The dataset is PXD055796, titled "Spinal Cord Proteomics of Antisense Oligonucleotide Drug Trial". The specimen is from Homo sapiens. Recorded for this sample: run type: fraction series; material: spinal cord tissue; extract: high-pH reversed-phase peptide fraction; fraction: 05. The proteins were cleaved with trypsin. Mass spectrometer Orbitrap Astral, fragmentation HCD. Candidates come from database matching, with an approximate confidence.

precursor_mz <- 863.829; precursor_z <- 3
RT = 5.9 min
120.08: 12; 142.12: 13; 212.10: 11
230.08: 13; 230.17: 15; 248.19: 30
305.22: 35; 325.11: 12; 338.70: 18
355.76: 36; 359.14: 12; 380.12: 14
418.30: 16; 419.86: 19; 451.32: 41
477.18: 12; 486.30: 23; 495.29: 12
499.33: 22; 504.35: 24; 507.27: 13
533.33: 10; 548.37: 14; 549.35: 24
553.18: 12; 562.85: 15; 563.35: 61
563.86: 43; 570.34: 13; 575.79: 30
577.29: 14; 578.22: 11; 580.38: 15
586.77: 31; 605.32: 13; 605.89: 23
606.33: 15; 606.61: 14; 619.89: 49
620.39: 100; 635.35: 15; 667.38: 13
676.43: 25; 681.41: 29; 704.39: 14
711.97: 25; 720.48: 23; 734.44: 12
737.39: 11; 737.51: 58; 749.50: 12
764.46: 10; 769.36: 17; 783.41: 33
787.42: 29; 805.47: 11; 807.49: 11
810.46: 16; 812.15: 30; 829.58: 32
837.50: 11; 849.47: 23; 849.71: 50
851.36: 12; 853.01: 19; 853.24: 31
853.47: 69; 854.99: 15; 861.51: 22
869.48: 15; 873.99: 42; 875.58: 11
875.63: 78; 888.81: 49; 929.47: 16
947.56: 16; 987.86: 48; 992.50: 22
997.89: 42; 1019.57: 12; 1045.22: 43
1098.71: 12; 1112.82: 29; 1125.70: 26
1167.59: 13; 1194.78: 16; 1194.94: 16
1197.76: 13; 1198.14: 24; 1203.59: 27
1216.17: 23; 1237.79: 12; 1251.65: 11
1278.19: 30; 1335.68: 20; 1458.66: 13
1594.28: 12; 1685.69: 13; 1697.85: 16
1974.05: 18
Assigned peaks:
305.22,tag ion
451.32,y1
499.33,b3++
563.35,b4++
619.89,b5++
676.43,b6++
681.41,y3
711.97,b7++
737.51,b1
810.46,y4
1125.70,b4
1167.59,y7
Peptide call: [TMTpro]-K[TMTpro]PYQLIAQDNETEK[TMTpro] (confident)
Formula: C97[13C]21H192N22[15N]6O35; Monoisotopic mass: 2588.4632 Da; Explained intensity: 17%; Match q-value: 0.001; Observed mass: 2588.465 Da